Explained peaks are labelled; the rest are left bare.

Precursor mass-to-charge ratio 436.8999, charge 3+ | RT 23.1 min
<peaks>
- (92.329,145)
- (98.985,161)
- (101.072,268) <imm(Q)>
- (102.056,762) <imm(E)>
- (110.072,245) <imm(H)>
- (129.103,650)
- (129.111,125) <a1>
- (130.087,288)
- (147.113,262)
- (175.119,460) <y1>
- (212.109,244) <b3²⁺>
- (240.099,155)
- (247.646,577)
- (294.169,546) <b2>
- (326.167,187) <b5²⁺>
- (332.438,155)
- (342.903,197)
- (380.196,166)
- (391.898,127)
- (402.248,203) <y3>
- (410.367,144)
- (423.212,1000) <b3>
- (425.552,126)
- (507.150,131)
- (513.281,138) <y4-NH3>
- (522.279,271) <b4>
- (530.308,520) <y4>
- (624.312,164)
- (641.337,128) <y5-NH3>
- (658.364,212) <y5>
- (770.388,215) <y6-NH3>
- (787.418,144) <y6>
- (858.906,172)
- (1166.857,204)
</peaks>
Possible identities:
1) RHEVEQQNIR - 0.99
Monoisotopic mass: 1307.6694 Da
Precursor error: +6.4 ppm
Explained intensity: 60%
Backbone bonds with an ion: 7 of 9
Protein match: Serine/threonine-protein kinase TAO3 (Taok3, Q8BYC6)
Organism: Mus musculus
Precursor neutral mass: 1307.678 Da
Order not shown by the fragments: R1-H2, N8-I9

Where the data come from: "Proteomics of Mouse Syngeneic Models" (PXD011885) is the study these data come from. Sample organism: Mus musculus. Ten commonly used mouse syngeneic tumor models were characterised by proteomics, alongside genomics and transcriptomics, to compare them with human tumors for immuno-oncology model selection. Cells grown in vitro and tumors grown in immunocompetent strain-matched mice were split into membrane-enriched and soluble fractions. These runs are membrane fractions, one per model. Sample conditions: strain: EL4; tumor type: T cell lymphoma; extract: membrane-enriched fraction. Enzyme: trypsin. The spectra come from Q Exactive, and fragmentation was by HCD.